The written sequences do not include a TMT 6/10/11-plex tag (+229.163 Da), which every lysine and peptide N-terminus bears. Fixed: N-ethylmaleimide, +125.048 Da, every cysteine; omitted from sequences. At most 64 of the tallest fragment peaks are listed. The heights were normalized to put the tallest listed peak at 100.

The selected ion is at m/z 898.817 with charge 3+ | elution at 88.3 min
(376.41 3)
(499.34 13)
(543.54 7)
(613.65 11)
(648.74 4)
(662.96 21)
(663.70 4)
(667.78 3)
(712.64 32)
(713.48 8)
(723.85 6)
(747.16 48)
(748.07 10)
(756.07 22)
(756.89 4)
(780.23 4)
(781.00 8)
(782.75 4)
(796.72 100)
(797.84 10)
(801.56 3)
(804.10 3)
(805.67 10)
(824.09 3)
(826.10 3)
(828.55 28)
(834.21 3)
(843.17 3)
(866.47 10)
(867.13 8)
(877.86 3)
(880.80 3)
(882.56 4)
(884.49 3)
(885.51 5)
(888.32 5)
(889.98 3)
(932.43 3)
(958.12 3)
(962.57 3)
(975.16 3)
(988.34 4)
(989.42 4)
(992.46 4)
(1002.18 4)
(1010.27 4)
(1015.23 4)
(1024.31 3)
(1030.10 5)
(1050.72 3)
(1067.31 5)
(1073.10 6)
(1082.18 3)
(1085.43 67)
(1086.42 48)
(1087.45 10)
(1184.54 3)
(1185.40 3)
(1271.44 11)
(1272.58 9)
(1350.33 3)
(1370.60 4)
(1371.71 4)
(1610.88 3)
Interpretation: KPVVDCVVSVPSFYTDAER
Reliability: high
Competing matches: nothing close
Formula: C116[13C]8H194N26[15N]2O36S | From protein: Heat shock 70 kDa protein 4 (Hspa4, Q61316) | Location: 135-153 | Taxon: Mus musculus | Neutral mass: 2693.429 Da
Annotated peaks: 499.34 (b5++), 543.54 (y9++), 613.65 (b6++), 662.96 (b7++), 712.64 (b8++), 747.16 (b9-H2O++), 756.07 (b9++), 796.72 (b10-H2O++), 805.67 (b10++), 882.56 (b4), 988.34 (y8), 1085.43 (y9), 1086.42 (y9 isotope), 1184.54 (y10), 1271.44 (y11), 1272.58 (y11 isotope), 1370.60 (y12), 1371.71 (y12 isotope)

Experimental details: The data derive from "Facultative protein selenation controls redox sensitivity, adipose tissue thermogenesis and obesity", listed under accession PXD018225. organism=Mus musculus. enzyme=trypsin. The peptide ions were fragmented by CID; the mass spectrometer was LTQ Orbitrap Velos. MS2 resolution: low (0.5 m/z tolerance).